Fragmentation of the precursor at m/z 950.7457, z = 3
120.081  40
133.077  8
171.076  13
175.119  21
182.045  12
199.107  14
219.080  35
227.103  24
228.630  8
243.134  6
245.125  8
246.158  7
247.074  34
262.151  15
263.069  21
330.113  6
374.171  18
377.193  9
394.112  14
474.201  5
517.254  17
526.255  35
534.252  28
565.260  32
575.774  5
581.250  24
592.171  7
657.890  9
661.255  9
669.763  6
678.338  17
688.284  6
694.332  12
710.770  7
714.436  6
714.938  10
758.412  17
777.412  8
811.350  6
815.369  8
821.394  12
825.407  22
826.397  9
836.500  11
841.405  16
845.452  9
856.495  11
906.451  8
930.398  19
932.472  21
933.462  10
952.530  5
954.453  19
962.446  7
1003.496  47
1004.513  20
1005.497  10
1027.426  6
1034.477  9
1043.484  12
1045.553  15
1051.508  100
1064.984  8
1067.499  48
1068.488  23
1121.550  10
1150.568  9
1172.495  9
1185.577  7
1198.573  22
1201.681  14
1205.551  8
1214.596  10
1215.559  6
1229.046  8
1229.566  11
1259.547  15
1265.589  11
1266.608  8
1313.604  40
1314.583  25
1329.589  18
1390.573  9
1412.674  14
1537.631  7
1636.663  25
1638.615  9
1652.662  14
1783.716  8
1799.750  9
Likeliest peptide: DMM[Oxidation]SEIDRDGNGTVDFPEFLGMMAR - medium, 65% / DM[Oxidation]MSEIDRDGNGTVDFPEFLGMMAR - very low, 35%
Protein: Calmodulin-like protein 3 (CALML3, P27482)
Position in protein: 51-75
Observed mass: 2849.215 Da
Assignments, taking the likeliest candidate:
* 120.081 = immonium F
* 175.119 = y1
* 219.080 = a2
* 246.158 = y2
* 247.074 = b2
* 330.113 = b3-CH4SO
* 374.171 = int FPE
* 377.193 = y3
* 394.112 = b3
* 517.254 = y9-H2O++
* 526.255 = y9++
* 565.260 = y5
* 592.171 = b5-H2O
* 678.338 = y6
* 710.770 = b13-H2O++
* 825.407 = y7
* 930.398 = b8-CH4SO
* 954.453 = y8
* 1034.477 = y9-NH3
* 1051.508 = y9
* 1198.573 = y10
* 1229.046 = y22++
* 1313.604 = y11
* 1412.674 = y12
* 1537.631 = b14
* 1652.662 = b15
* 1799.750 = b16

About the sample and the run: Sample: Homo sapiens. Conditions of this sample: strain: A431; treatment: BH3-mimetic cocktail (ABT-737 plus S63845); dose: 2.5 µM ABT-737, 0.5 µM S63845. The proteins were cleaved with trypsin. Acquisition: HCD on Orbitrap Eclipse.